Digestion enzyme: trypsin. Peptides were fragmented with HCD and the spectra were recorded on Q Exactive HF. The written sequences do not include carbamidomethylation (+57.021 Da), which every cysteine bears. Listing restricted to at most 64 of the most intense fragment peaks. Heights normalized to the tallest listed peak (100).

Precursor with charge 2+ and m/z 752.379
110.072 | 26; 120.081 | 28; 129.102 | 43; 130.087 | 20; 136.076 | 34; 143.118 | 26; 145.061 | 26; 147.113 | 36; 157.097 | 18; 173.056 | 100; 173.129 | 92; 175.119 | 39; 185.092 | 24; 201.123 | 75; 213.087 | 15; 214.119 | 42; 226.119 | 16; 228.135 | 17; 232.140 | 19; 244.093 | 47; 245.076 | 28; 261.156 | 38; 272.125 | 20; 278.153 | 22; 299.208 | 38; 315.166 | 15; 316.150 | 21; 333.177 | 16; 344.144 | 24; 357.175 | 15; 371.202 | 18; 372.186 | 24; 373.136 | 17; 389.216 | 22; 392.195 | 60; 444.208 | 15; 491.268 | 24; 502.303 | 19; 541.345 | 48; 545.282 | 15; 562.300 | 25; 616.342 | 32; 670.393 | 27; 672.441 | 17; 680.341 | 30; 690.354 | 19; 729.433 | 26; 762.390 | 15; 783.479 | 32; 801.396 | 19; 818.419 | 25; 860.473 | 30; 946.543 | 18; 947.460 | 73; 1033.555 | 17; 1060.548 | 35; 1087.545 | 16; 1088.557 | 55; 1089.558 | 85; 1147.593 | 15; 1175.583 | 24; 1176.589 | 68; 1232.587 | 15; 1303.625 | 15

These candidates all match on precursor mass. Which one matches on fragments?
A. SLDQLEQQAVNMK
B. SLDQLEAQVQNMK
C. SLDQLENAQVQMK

The answer is A. How many b and y ions does each candidate match? 13 for A, 10 for B and 9 for C.

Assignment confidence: high, 99%
Identified fragments: 147.113 is y1, 278.153 is y2, 392.195 is y3, 491.268 is y4, 562.300 is y5, 690.354 is y6, 818.419 is y7, 947.460 is y8, 1060.548 is y9, 1303.625 is y11, 201.123 is b2, 316.150 is b3, 444.208 is b4, 129.102 is y1-H2O, 130.087 is y1-NH3, 801.396 is y7-NH3, 173.129 is a2, 357.175 is int. LDQ